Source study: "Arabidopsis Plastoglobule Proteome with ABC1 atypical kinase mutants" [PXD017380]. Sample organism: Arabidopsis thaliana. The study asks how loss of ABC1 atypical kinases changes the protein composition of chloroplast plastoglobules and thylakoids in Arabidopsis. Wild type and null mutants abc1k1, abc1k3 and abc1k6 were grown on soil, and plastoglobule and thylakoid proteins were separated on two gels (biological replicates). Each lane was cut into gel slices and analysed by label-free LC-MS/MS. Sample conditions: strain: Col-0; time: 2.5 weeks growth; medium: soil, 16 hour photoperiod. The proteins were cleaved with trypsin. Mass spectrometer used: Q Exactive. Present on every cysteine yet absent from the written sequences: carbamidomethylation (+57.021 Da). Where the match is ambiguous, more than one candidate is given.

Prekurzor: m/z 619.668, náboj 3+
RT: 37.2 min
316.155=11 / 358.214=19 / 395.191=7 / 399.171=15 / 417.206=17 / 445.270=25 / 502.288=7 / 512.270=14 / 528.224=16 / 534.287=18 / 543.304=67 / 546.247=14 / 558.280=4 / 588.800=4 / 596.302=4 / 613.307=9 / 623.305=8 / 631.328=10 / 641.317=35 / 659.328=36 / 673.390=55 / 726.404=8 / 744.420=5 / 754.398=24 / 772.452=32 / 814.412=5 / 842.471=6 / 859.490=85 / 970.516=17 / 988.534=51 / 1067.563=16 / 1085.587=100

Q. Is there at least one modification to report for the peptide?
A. The answer is no.

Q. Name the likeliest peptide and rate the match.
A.
* LTDSIEIPESVEVLGQK (confidence 99%)

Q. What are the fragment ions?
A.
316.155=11 unassigned / 358.214=19 unassigned / 395.191=7 unassigned / 399.171=15 unassigned / 417.206=17 unassigned / 445.270=25 unassigned / 502.288=7 unassigned / 512.270=14 b(5)-H2O / 528.224=16 unassigned / 534.287=18 y(10)-H2O 2+ / 543.304=67 y(10) 2+ / 546.247=14 unassigned / 558.280=4 unassigned / 588.800=4 unassigned / 596.302=4 unassigned / 613.307=9 unassigned / 623.305=8 unassigned / 631.328=10 a(6) / 641.317=35 b(6)-H2O / 659.328=36 b(6) / 673.390=55 y(6) / 726.404=8 unassigned / 744.420=5 unassigned / 754.398=24 b(7)-H2O / 772.452=32 y(7) / 814.412=5 unassigned / 842.471=6 y(8)-NH3 / 859.490=85 y(8) / 970.516=17 y(9)-H2O / 988.534=51 y(9) / 1067.563=16 unassigned / 1085.587=100 y(10)

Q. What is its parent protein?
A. Probable plastid-lipid-associated protein 1, chloroplastic (PAP1, O81439), residues 227 to 243 (shared; other genes: 2).